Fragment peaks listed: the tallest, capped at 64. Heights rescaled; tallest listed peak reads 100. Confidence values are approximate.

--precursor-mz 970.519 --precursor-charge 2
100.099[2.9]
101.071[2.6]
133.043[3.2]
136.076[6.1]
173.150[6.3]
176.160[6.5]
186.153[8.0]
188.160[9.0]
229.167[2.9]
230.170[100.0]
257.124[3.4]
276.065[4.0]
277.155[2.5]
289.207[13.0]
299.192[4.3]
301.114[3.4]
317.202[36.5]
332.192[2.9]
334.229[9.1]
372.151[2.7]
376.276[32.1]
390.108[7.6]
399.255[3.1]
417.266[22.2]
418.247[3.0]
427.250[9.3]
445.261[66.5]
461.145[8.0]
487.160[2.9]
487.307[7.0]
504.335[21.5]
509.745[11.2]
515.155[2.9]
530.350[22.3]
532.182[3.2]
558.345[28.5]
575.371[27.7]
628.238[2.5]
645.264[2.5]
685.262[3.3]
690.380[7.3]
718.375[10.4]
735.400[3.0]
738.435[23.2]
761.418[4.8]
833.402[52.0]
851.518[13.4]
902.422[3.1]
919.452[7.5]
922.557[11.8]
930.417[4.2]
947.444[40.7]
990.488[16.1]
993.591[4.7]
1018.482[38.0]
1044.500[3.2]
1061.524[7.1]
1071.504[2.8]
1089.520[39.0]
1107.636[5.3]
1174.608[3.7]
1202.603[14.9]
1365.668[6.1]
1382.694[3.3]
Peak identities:
mz,ion
101.071,imm(Q)
133.043,imm(C(cam))
136.076,imm(Y)
230.170,intact tag
257.124,internal-NAA
276.065,internal-C(cam)D
277.155,internal-LY
289.207,a1
301.114,internal-DNA
317.202,b1
372.151,internal-DNAA
376.276,y1
390.108,internal-C(cam)DN
417.266,a2
427.250,b2-H2O
445.261,b2
461.145,internal-C(cam)DNA
487.307,y2-NH3
504.335,y2
530.350,a3
558.345,b3
575.371,y3
690.380,a4
718.375,b4
738.435,y4
833.402,b5
851.518,y5
919.452,a6
922.557,y6
930.417,b6-NH3
947.444,b6
990.488,a7
993.591,y7
1018.482,b7
1061.524,a8
1071.504,b8-H2O
1089.520,b8
1107.636,y8
1174.608,a9
1202.603,b9
1365.668,b10
1382.694,y10
Candidate sequences:
1) (tmt)-SQIC(cam)DNAALYAQK(tmt) (confidence 99%)
PTMs: a TMT 6/10/11-plex tag on the N-terminus, carbamidomethylation on C4 and a TMT 6/10/11-plex tag on K13 | Share of listed intensity explained: 88% | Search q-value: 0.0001 | Species: Homo sapiens | Observed mass: 1939.023 Da

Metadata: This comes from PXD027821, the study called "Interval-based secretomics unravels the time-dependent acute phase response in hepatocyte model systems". Taxon: Homo sapiens. Sample details: material: secretome (cell culture supernatant). Proteolytic enzyme: trypsin. The data come from Q Exactive.